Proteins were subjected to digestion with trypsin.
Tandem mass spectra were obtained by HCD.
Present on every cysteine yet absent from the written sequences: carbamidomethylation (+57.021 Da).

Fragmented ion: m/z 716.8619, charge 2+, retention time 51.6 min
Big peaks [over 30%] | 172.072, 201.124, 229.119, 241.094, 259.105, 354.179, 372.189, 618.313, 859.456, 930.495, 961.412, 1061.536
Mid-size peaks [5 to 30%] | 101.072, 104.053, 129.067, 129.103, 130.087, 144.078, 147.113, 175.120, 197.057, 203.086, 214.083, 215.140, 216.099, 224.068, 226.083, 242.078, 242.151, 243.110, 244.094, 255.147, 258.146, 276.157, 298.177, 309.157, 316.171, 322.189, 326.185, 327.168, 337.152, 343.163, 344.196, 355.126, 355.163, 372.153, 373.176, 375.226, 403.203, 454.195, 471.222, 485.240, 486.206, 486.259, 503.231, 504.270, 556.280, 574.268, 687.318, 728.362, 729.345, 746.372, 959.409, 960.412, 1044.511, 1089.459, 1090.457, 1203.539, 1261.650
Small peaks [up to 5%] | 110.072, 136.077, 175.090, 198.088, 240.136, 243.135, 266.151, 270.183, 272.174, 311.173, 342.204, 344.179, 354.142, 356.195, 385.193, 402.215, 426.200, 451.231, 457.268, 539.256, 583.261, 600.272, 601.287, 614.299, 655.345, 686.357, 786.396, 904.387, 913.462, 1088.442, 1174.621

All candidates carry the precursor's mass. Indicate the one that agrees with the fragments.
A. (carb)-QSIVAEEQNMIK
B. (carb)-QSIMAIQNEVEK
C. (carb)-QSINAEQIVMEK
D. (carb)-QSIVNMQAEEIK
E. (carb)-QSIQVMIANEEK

B, namely (carb)-QSIMAIQNEVEK. Looking at matched b and y ions, we get 7 for A, 16 for B, 8 for C, 7 for D and 8 for E.

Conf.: high, 99%
Marked peaks: 101.072 (Imm-Q), 104.053 (Imm-M), 129.103 (y1-H2O), 130.087 (y1-NH3), 144.078 (a1), 147.113 (y1), 172.072 (b1), 175.090 (internal MA-CO), 201.124 (internal SI), 203.086 (internal MA), 216.099 (internal NE-CO), 226.083 (internal NE-H2O), 229.119 (internal EV), 241.094 (b2-H2O), 242.078 (b2-NH3), 242.151 (internal IQ), 243.110 (internal QN), 244.094 (internal NE), 258.146 (y2-H2O), 259.105 (b2), 276.157 (y2), 316.171 (internal IMA), 343.163 (internal NEV), 344.196 (a3), 354.142 (internal QNE-H2O), 354.179 (b3-H2O), 355.163 (b3-NH3), 356.195 (internal IQN), 372.153 (internal QNE), 372.189 (b3), 375.226 (y3), 403.203 (internal SIMA), 471.222 (internal QNEV), 485.240 (internal IQNE), 486.206 (b4-NH3), 486.259 (y4-H2O), 503.231 (b4), 504.270 (y4), 574.268 (b5), 601.287 (y5-NH3), 618.313 (y5), 728.362 (y6-H2O), 729.345 (y6-NH3), 746.372 (y6), 859.456 (y7), 913.462 (y8-NH3), 930.495 (y8), 1044.511 (y9-NH3), 1061.536 (y9), 1174.621 (y10), 1261.650 (y11)